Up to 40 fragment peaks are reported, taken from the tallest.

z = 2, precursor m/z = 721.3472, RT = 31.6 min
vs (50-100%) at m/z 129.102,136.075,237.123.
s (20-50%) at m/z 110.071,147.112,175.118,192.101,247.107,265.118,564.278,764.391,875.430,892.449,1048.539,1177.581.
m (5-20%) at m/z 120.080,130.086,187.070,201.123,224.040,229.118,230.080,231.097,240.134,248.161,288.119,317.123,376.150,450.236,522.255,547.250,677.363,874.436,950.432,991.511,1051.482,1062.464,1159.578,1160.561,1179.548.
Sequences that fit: {"YTEGVQSLNW[Oxidation]TK": "90%"}
Calculated monoisotopic mass: 1440.6885 Da | Matched intensity: 74% | Backbone bonds with an ion: 10 of 11 | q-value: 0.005 | Protein: FACT complex subunit SPT16 (SUPT16H, Q9Y5B9) | Organism: Homo sapiens
Fragment annotation: {"y1-H2O": 129.102, "y1-NH3": 130.086, "imm(Y)": 136.075, "y1": 147.112, "int. EG": 187.070, "int. SL": 201.123, "int. TE": 231.097, "a2": 237.123, "b2-H2O": 247.107, "y2": 248.161, "b2": 265.118, "int. TEG": 288.119, "int. NW[Oxidation]": 317.123, "b3-H2O": 376.150, "y3": 450.236, "y4-NH3": 547.250, "y4": 564.278, "y5": 677.363, "y6": 764.391, "y7-H2O": 874.436, "y7-NH3": 875.430, "y7": 892.449, "y8": 991.511, "y9": 1048.539, "y10-H2O": 1159.578, "y10-NH3": 1160.561, "y10": 1177.581}

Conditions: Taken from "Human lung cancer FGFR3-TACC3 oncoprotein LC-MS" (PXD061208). The sample is from Homo sapiens. Conditions of this sample: strain: A549; material: cell lysate immunoprecipitate; genotype: FGFR3 overexpression; extract: anti-FLAG immunoprecipitation. Proteolysis was carried out with trypsin. Note that the data were acquired on Orbitrap Exploris 480 with HCD fragmentation.